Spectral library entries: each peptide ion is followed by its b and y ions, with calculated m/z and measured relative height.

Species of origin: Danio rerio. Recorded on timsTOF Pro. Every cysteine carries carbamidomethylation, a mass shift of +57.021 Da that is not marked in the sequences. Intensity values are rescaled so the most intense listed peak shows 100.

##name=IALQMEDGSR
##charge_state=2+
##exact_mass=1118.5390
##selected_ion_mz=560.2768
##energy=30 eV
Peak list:
[298.213, 12] = b3
[319.172, 37] = y3
[434.199, 100] = y4
[563.242, 93] = y5
[686.354, 40] = b6
[694.282, 25] = y6
[822.341, 10] = y7
[935.425, 23] = y8
[1006.462, 19] = y9
END

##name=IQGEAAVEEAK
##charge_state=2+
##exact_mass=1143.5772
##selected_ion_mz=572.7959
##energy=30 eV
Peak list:
[218.150, 28] = y2
[242.150, 37] = b2
[299.171, 25] = b3
[347.193, 33] = y3
[428.214, 38] = b4
[476.235, 38] = y4
[499.251, 6] = b5
[575.304, 100] = y5
[646.341, 35] = y6
[669.357, 25] = b7
[717.378, 44] = y7
[846.420, 12] = y8
[903.442, 45] = y9
[1031.500, 28] = y10
END

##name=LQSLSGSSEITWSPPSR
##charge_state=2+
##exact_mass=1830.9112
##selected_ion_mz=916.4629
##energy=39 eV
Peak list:
[242.150, 38] = b2
[262.151, 63] = y2
[329.182, 64] = b3
[359.204, 35] = y3
[442.266, 41] = b4
[456.257, 100] = y4
[529.298, 71] = b5
[543.289, 43] = y5
[586.320, 17] = b6
[673.352, 19] = b7
[729.368, 21] = y6
[760.384, 7] = b8
[830.416, 19] = y7
[889.426, 45] = b9
[943.500, 14] = y8
[1002.510, 35] = b10
[1072.542, 8] = y9
[1159.574, 16] = y10
[1376.669, 32] = b13
[1503.744, 18] = y14
END

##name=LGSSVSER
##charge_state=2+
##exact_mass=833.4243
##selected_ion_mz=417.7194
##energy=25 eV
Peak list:
[304.162, 53] = y2
[391.194, 29] = y3
[444.245, 100] = b5
[490.262, 8] = y4
[531.277, 16] = b6
[577.294, 9] = y5
[664.326, 17] = y6
[721.348, 22] = y7
END

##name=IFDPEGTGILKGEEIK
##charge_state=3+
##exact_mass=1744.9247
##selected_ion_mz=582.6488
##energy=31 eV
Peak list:
[352.203, 41] = y6(2+)
[376.187, 85] = b3
[389.239, 9] = y3
[572.832, 36] = y11(2+)
[575.304, 30] = y5
[637.354, 40] = y12(2+)
[685.880, 37] = y13(2+)
[703.398, 29] = y6
[743.393, 42] = y14(2+)
[743.875, 100] = b14(2+)
[816.483, 50] = y7
[816.928, 60] = y15(2+)
[817.373, 11] = b8
[929.567, 18] = y8
[986.588, 16] = y9
[1087.636, 41] = y10
[1144.657, 45] = y11
[1273.700, 37] = y12
[1370.753, 8] = y13
END

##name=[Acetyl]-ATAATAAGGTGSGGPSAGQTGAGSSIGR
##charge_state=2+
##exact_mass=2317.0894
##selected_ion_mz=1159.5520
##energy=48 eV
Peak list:
[232.140, 70] = y2
[286.140, 100] = b3
[345.224, 69] = y3
[357.177, 44] = b4
[432.257, 58] = y4
[458.225, 85] = b5
[519.289, 44] = y5
[529.262, 27] = b6
[576.310, 73] = y6
[600.299, 91] = b7
[647.347, 47] = y7
[657.320, 54] = b8
[704.369, 32] = y8
[714.342, 38] = b9
[805.416, 11] = y9
[815.389, 77] = b10
[872.411, 35] = b11
[933.475, 23] = y10
[959.443, 22] = b12
[990.496, 14] = y11
[1016.464, 64] = b13
[1061.533, 49] = y12
[1073.486, 14] = b14
[1302.640, 63] = y15
[1359.661, 23] = y16
[1446.693, 15] = y17
[1503.715, 12] = y18
END

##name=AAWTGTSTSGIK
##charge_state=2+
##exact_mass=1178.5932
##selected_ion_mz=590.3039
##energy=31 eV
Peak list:
[329.161, 28] = b3
[404.250, 42] = y4
[430.208, 43] = b4
[487.230, 21] = b5
[505.298, 23] = y5
[588.278, 47] = b6
[592.330, 39] = y6
[693.378, 71] = y7
[750.399, 100] = y8
[851.447, 22] = y9
[1033.495, 9] = b11
END